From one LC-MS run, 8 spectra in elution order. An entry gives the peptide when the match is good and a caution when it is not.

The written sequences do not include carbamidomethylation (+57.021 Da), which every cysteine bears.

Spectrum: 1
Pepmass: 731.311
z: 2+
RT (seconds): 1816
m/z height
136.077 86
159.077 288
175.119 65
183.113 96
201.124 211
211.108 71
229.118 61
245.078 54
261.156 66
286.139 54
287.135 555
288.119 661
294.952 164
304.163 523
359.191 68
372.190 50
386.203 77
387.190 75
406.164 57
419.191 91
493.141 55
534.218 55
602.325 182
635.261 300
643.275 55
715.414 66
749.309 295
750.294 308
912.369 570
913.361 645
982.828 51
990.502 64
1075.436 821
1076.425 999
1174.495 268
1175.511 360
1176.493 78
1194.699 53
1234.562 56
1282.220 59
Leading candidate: TGQ[+0.9840]VYYNTDDER - 98%
Backbone bonds with an ion: 10 of 11 | Taxon: Homo sapiens
Ion assignments:
ion	m/z
Y immonium	136.077
b(2)	159.077
y(1)	175.119
int(Q[+0.9840]V-CO)	201.124
int(Q[+0.9840]V)	229.118
int(DE)	245.078
int(GQ[+0.9840]V)	286.139
y(2)-NH3	287.135
b(3)	288.119
y(2)	304.163
a(4)	359.191
b(4)	387.190
y(3)	419.191
y(4)	534.218
y(5)	635.261
y(10)-H2O^2	643.275
y(6)	749.309
y(7)	912.369
y(8)	1075.436
y(9)	1174.495

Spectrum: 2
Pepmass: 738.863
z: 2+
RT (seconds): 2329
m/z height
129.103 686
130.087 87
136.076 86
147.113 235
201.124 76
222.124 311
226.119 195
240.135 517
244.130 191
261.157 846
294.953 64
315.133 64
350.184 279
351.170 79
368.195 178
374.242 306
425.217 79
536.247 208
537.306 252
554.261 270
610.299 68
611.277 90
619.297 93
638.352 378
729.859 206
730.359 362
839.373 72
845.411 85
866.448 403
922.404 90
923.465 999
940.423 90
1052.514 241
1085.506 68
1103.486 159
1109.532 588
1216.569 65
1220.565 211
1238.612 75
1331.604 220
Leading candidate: [-17.0265]-QKQGEGPMTYLNK - 99%
Backbone bonds with an ion: 10 of 12 | Taxon: Homo sapiens
Ion assignments:
ion	m/z
y(1)-H2O	129.103
y(1)-NH3	130.087
Y immonium	136.076
y(1)	147.113
b(2)-H2O	222.124
b(2)	240.135
y(2)-NH3	244.130
y(2)	261.157
int(QGE)	315.133
b(3)-H2O	350.184
b(3)-NH3	351.170
b(3)	368.195
y(3)	374.242
b(4)	425.217
b(5)-H2O	536.247
y(4)	537.306
b(5)	554.261
y(11)-H2O^2	610.299
b(6)	611.277
y(11)^2	619.297
y(5)	638.352
precursor-H2O^2	729.859
precursor-H2O^2 13C	730.359
b(8)	839.373
y(7)	866.448
b(9)-H2O	922.404
y(8)	923.465
b(9)	940.423
y(9)	1052.514
b(10)	1103.486
y(10)	1109.532
b(11)	1216.569
y(11)-NH3	1220.565

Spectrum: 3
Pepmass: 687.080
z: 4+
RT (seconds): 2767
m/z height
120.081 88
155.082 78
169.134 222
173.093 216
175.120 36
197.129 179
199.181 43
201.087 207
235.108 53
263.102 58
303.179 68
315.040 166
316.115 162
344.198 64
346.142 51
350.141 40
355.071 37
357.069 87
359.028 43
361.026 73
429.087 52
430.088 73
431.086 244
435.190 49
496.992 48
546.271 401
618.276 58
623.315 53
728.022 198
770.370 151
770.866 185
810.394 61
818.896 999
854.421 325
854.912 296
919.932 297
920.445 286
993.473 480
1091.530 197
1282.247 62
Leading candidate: AEDFTPVFMAPPVHYPRGDGEEQR - 90%
Backbone bonds with an ion: 11 of 23 | Taxon: Homo sapiens
Ion assignments:
ion	m/z
F immonium	120.081
int(PV-CO)	169.134
a(2)	173.093
y(1)	175.120
int(PV)	197.129
b(2)	201.087
int(DF-CO)	235.108
int(DF)	263.102
y(2)	303.179
b(3)	316.115
int(PVF)	344.198
y(14)^3	546.271
y(5)	618.276
y(19)^3	728.022
b(14)^2	770.370
b(14)^2 13C	770.866
y(14)-NH3^2	810.394
y(14)^2	818.896
y(15)^2	854.421
y(16)^2	919.932
y(17)^2	993.473
y(19)^2	1091.530

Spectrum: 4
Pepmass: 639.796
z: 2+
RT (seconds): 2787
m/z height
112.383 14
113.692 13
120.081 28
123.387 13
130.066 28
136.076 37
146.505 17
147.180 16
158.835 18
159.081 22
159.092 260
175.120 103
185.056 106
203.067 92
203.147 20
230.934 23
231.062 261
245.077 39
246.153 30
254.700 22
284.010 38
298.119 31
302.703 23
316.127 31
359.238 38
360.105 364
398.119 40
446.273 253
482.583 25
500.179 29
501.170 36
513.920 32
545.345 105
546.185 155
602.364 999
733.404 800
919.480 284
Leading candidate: DDEWMGVSLAR - 99%
Backbone bonds with an ion: 9 of 10 | Taxon: Homo sapiens
Ion assignments:
ion	m/z
W immonium	159.092
y(1)	175.120
a(2)	203.067
b(2)	231.062
int(DE)	245.077
y(2)	246.153
int(EW-H2O)	298.119
int(EW)	316.127
y(3)	359.238
b(3)	360.105
y(4)	446.273
y(5)	545.345
b(4)	546.185
y(6)	602.364
y(7)	733.404
y(8)	919.480

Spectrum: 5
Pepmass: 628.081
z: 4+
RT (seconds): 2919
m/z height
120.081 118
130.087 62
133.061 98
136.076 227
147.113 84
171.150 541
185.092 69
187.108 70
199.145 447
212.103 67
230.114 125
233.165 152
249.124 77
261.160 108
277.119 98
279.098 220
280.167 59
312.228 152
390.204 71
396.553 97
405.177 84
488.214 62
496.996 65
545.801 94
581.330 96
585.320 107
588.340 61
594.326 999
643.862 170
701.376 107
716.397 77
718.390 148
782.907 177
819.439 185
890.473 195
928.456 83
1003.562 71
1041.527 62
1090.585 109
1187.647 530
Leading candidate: VVIFEQTQYDVPSLATHSAYLK - 99%
Backbone bonds with an ion: 15 of 21 | Taxon: Homo sapiens
Ion assignments:
ion	m/z
F immonium	120.081
y(1)-NH3	130.087
Y immonium	136.076
y(1)	147.113
a(2)	171.150
int(PS)	185.092
b(2)	199.145
int(QT-H2O)	212.103
int(QT)	230.114
int(IF-CO)	233.165
int(FE-CO)	249.124
int(IF)	261.160
int(FE)	277.119
int(YD)	279.098
b(3)	312.228
int(IFE)	390.204
y(11)^3	396.553
int(FEQ)	405.177
y(10)^2	545.801
y(5)	581.330
y(11)-H2O^2	585.320
b(5)	588.340
y(11)^2	594.326
y(12)^2	643.862
y(13)^2	701.376
b(6)	716.397
y(6)	718.390
y(14)^2	782.907
y(7)	819.439
y(8)	890.473
y(9)	1003.562
y(10)	1090.585
y(11)	1187.647

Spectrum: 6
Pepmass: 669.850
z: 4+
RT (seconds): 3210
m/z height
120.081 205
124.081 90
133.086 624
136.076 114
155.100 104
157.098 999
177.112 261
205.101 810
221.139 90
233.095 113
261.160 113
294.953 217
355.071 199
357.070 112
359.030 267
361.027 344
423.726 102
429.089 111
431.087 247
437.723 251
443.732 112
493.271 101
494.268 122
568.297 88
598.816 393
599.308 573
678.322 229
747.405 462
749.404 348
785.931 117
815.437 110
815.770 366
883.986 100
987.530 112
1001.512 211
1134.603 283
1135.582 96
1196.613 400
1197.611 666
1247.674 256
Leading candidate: TMPDLHSQPVLFIPDVHFAN[+0.9840]LQR - 50%; alternatively TMPDLHSQPVLFIPDVHFANLQ[+0.9840]R - 35%
Localization is not certain.
Taxon: Homo sapiens
Ion assignments (best match):
ion	m/z
F immonium	120.081
a(2)	205.101
b(2)	233.095
y(7)^2	443.732
y(8)^2	493.271
y(10)^2	599.308
int(PDLHSQ)	678.322
y(6)	749.404
y(13)^2	785.931
y(21)^3	815.437
y(15)^2	883.986
y(10)	1197.611

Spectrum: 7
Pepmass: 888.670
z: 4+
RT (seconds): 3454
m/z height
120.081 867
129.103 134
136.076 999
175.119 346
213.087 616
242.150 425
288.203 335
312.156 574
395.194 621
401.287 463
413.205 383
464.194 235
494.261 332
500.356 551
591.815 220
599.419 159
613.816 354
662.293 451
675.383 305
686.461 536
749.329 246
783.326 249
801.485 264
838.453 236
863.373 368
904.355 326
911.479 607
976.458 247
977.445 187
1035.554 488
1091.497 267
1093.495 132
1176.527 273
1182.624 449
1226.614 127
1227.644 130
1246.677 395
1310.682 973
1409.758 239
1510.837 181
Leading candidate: MFGQSISGGIDMDGNGYPDVTVGAFM[+15.9949]SDSVVLLR - 90%
Backbone bonds with an ion: 14 of 33 | Taxon: Homo sapiens
Ion assignments:
ion	m/z
F immonium	120.081
Y immonium	136.076
y(1)	175.119
int(PD)	213.087
y(2)	288.203
int(PDV)	312.156
y(3)	401.287
int(PDVT)	413.205
b(4)	464.194
y(4)	500.356
y(10)^2	591.815
y(5)	599.419
y(6)	686.461
y(7)	801.485
y(17)^2	911.479
y(9)	1035.554
b(11)	1093.495
y(10)	1182.624
y(12)-CH4SO	1246.677
y(12)	1310.682
y(13)	1409.758

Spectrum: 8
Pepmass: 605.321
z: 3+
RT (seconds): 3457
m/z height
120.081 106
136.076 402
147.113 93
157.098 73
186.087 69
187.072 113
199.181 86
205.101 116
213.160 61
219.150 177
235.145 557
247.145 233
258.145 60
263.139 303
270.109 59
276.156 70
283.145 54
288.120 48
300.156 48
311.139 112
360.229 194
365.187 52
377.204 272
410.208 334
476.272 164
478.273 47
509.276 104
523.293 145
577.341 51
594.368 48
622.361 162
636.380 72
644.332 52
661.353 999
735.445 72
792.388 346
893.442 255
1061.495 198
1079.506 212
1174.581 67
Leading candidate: VYFVLLGETMGQVTEK - 99%
Backbone bonds with an ion: 12 of 15 | Taxon: Homo sapiens
Ion assignments:
ion	m/z
F immonium	120.081
Y immonium	136.076
y(1)	147.113
int(GQ)	186.087
int(GE)	187.072
int(VL)	213.160
int(FV-CO)	219.150
a(2)	235.145
int(FV)	247.145
y(2)-H2O	258.145
b(2)	263.139
int(GET-H2O)	270.109
y(2)	276.156
int(YF-CO)	283.145
int(GET)	288.120
int(LGE)	300.156
int(YF)	311.139
int(FVL)	360.229
y(3)	377.204
b(3)	410.208
y(4)	476.272
b(4)	509.276
int(YFVL)	523.293
a(5)	594.368
b(5)	622.361
y(6)-NH3	644.332
y(6)	661.353
b(6)	735.445
y(7)	792.388
y(8)	893.442
y(10)-H2O	1061.495
y(10)	1079.506
y(11)-H2O	1174.581

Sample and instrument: Species of origin: Homo sapiens. Protease for the digest: trypsin. Fragmentation technique: HCD.